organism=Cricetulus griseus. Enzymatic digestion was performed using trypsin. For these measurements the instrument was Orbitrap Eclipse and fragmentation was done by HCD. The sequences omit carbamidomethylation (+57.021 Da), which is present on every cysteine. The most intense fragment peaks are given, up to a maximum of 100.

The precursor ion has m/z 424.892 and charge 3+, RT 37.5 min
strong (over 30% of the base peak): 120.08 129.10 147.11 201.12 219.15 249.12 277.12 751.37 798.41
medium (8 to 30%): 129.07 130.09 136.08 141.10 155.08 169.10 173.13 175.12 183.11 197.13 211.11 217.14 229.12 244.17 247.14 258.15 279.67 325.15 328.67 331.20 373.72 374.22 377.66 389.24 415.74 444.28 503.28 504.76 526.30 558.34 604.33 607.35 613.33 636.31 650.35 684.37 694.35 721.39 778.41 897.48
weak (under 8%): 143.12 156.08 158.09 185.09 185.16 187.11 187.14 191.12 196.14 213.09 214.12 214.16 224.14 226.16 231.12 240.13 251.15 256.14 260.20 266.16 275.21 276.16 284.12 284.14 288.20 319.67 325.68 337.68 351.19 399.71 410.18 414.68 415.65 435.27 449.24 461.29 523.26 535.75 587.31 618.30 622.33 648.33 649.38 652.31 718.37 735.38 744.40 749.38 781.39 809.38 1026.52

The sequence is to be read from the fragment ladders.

The neutral mass calculated from the precursor m/z 424.892 and charge 3+ is 1271.654 Da.

y series, read from the C-terminus, starting from water plus a proton (19.018):
y1 147.11: +128.09 = K
y2 276.16: +129.05 = E
y3 389.24: +113.08 = L/I
y4 526.30: +137.06 = H
y5 613.33: +87.03 = S
y6 684.37: +71.04 = A
y7 798.41: +114.04 = N
y8 897.48: +99.07 = V
y9 1026.52: +129.04 = E
Last y ion to MH+: 246.14 = perhaps F + V (order unknown)

What the steps support is <246.14>EVNASHLEK; they leave the rest open. Leu and Ile weigh the same, so both are written L.

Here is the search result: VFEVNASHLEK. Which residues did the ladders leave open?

VF accounts for the 246.14 gap (calc. 246.137).
The whole peptide comes to 1271.651 Da, against 1271.654 measured.

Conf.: confident, 99%
Matched peaks: imm(F) 120.08 | y1-H2O 129.10 | y1-NH3 130.09 | y1 147.11 | a2 219.15 | b2 247.14 | y2-H2O 258.15 | y2 276.16 | y3 389.24 | y7++ 399.71 | int. NASH 410.18 | y8++ 449.24 | y9-H2O++ 504.76 | y4 526.30 | y5 613.33 | y6 684.37 | y7-NH3 781.39 | y7 798.41 | y8 897.48 | y9 1026.52